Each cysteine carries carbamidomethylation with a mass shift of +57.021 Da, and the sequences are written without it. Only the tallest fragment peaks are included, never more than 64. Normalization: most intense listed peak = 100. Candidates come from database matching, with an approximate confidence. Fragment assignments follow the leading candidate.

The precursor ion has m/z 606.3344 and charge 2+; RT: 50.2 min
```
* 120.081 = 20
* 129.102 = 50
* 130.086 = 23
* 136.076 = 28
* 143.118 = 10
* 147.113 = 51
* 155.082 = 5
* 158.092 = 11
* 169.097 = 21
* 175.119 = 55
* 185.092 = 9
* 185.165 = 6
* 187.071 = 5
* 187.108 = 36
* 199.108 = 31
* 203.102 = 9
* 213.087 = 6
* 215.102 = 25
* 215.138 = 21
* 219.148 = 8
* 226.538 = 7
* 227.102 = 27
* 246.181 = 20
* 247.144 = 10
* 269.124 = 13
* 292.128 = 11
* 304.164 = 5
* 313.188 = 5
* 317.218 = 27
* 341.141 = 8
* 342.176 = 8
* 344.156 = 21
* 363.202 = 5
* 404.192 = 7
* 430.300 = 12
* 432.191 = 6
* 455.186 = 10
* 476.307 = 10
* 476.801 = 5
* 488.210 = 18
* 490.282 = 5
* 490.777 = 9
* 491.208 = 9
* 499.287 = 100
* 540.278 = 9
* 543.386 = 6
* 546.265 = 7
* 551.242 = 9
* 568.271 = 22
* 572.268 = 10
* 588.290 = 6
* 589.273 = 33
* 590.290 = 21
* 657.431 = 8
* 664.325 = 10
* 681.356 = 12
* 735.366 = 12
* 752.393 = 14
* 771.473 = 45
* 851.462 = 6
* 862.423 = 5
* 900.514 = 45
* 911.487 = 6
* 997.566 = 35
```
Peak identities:
  147.113 y1
  246.181 y2
  317.218 y3
  430.300 y4
  543.386 y5
  657.431 y6
  771.473 y7
  900.514 y8
  997.566 y9
  499.287 y9^2
  215.102 b2
  129.102 y1-18
  130.086 y1-17
  490.282 y9-18^2
  490.777 y9-17^2
  187.108 a2
  185.092 DP-28 internal
  199.108 PE-28 internal
  213.087 DP internal
  227.102 PE internal
  342.176 NNL internal
  455.186 PENN internal
  568.271 PENNL internal
  681.356 PENNLI internal
Candidates, best first:
1) VDPENNLIAVK	0.99
Formula: C53H90N14O18
Calculated mass: 1210.6558 Da
Mass error: -1.2 ppm
Share of listed intensity explained: 56%
Backbone bonds with an ion: 9 of 10
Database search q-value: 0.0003
Protein's organism: Fervidobacterium pennivorans

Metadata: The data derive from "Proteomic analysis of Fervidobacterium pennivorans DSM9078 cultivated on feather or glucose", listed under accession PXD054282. Sampled organism(s): Fervidobacterium pennivorans DSM 9078. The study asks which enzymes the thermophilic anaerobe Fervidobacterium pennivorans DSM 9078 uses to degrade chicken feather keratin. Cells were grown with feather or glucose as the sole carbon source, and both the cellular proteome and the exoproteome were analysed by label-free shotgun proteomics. The sample: strain: DSM 9078; genome: CP003260. The proteins were cleaved with trypsin. The measurements were made on Orbitrap Exploris 480.